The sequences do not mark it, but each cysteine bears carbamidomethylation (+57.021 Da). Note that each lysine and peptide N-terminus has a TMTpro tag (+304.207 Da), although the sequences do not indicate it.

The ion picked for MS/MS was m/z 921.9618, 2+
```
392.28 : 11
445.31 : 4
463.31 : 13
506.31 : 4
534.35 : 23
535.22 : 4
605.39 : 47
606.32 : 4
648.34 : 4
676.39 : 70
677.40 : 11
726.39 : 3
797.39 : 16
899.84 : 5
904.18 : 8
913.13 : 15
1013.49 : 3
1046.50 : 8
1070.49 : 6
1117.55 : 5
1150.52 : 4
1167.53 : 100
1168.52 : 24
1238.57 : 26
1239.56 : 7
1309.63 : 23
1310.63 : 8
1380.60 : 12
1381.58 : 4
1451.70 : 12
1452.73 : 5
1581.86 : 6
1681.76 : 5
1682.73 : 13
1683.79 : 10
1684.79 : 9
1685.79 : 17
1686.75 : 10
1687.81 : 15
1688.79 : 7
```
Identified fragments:
726.39 y6
797.39 y7
1013.49 y9
1070.49 y10
1167.53 y11
1238.57 y12
1309.63 y13
1380.60 y14
1451.70 y15
392.28 b1
463.31 b2
534.35 b3
605.39 b4
676.39 b5
1046.50 b9
1117.55 b10
1452.73 b13
1581.86 b14
1150.52 y11-NH3
445.31 b2-H2O
506.31 a3
648.34 a5
913.13 prec-H2O^2
535.22 b3+i
606.32 b4+i
677.40 b5+i
1168.52 y11+i
1239.56 y12+i
1310.63 y13+i
1381.58 y14+i
Putative peptide: SAAAAPGSEASFTESR - almost certain
Modified residues: only the fixed ones
Calculated monoisotopic mass: 1841.9080 Da
Error: +0.6 ppm
Matched intensity: 83%
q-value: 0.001
Protein match: Zinc finger protein 608 (ZNF608, Q9ULD9)
Protein's organism: Homo sapiens
Measured neutral mass: 1841.909 Da
Stretches of unproven order: S8-E9, S11-T13, S15-R16

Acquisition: The material is from Homo sapiens. Experimental condition: strain: HEK293; material: streptavidin pulldown of cell lysate; extract: biotinylated proteins (BASU proximity labelling, streptavidin enrichment); mixed conditions: ZIKV sfRNA-BoxB or control RNA motif, Zika virus or mock infection. The sample was digested using trypsin. Setup: Q Exactive HF, CID. Low-resolution MS/MS; allow 0.5 m/z on fragment masses.